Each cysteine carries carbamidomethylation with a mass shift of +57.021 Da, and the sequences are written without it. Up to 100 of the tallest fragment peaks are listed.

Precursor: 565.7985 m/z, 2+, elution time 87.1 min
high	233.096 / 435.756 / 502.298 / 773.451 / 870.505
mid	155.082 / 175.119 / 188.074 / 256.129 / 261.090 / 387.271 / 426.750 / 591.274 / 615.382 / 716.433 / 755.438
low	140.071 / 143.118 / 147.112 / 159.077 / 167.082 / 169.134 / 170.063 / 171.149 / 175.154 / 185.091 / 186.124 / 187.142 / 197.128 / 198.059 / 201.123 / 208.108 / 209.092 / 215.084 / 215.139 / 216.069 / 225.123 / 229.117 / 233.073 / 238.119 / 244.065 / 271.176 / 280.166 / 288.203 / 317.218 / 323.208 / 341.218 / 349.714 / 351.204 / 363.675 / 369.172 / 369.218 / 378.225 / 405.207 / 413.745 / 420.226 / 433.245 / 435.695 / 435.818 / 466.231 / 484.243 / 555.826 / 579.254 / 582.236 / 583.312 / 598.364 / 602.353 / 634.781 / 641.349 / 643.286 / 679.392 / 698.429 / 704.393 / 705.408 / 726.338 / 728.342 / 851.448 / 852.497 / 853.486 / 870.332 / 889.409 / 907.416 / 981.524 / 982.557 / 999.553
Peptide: MEPGTIDVIR
Confidence: 99%
Monoisotopic mass: 1129.5801 Da
Matched intensity: 78%
Cleavages seen: 9 of 9
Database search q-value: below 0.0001
Protein match: Endonuclease/exonuclease/phosphatase domain-containing protein (B9G79_07425, A0A1Z3N7I2)
Protein's organism: Bdellovibrio bacteriovorus
Precursor neutral mass: 1129.582 Da
Matched peaks:
y1 175.119
y2 288.203
y3 387.271
y4 502.298
y5 615.382
y6 716.433
y7 773.451
y8 870.505
y8++ 435.756
y9 999.553
b2 261.090
y2-NH3 271.176
y6-H2O++ 349.714
y7-H2O 755.438
y7-H2O++ 378.225
y8-H2O 852.497
y8-H2O++ 426.750
a2 233.096
int PG 155.082
int GT 159.077
int TI-CO 187.142
int TI-H2O 197.128
int ID-CO 201.123
int TI 215.139
int ID 229.117
int PGT-H2O 238.119
int PGT 256.129
int PGTID 484.243
int PGTIDV 583.312

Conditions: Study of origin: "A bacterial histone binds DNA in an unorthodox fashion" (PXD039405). Sample details: organism: Bdellovibrio bacteriovorus; material: cells; extract: whole cell extract; method: Q Exactive, HCD, 120 min gradient. Digestion protease: trypsin. Fragmentation was done with HCD.